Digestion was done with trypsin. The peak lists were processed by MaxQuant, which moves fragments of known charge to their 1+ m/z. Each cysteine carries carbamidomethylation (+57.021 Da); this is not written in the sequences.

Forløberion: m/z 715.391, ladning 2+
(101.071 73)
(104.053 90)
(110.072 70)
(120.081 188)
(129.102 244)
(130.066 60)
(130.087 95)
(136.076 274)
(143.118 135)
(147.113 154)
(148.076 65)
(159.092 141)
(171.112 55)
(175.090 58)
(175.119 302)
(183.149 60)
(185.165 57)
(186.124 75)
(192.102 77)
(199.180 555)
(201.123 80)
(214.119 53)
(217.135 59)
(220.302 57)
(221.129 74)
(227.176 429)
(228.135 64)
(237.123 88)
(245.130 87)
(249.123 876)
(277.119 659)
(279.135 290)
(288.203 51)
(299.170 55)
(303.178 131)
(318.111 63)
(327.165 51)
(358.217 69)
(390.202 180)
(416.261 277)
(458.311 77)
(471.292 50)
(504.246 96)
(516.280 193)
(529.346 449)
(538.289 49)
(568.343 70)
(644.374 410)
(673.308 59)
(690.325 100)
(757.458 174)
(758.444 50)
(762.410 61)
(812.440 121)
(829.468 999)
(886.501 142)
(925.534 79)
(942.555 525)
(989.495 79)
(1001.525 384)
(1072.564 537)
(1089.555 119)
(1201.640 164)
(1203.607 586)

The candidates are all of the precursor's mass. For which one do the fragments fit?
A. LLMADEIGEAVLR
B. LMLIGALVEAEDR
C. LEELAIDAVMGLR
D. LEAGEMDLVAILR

A
Tally of matched b and y ions: 11 for A, 5 for B, 2 for C and 2 for D.

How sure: high
Fragment matches:
m/z 104.053: immonium M
m/z 175.119: y1
m/z 199.180: a2
m/z 227.176: b2
m/z 288.203: y2
m/z 318.111: int(MAD)
m/z 358.217: b3
m/z 458.311: y4
m/z 644.374: y6
m/z 757.458: y7
m/z 886.501: y8
m/z 1001.525: y9
m/z 1072.564: y10
m/z 1203.607: y11